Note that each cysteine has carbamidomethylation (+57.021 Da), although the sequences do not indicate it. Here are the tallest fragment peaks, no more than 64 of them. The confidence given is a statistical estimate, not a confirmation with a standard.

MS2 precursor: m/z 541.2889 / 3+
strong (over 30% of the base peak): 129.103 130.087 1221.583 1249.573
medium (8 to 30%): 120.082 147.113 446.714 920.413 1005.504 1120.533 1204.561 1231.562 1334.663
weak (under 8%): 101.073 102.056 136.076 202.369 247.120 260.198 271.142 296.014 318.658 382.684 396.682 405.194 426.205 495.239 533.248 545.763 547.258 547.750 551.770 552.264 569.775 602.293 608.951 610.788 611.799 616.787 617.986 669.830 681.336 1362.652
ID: GVNLLEQQISEIIK with a calcium ion in place of two protons (+37.947 Da); the site is not settled
Est. probability: 25%
Close rivals: none
Peaks accounted for:
101.07 imm. Q
102.06 imm. E
129.10 a2
130.09 y1-NH3
147.11 y1
260.20 y2
271.14 b3
920.41 b8
1120.53 b10
1221.58 y10-NH3
1231.56 b11-H2O
1249.57 b11
1334.66 y11-NH3
1362.65 b12

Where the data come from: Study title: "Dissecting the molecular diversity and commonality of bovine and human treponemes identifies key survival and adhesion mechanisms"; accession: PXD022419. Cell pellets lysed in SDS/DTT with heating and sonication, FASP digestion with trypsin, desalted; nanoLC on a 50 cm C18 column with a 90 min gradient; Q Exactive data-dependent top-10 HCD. The sample: material: cell pellet. Protease: trypsin. Measured on Q Exactive.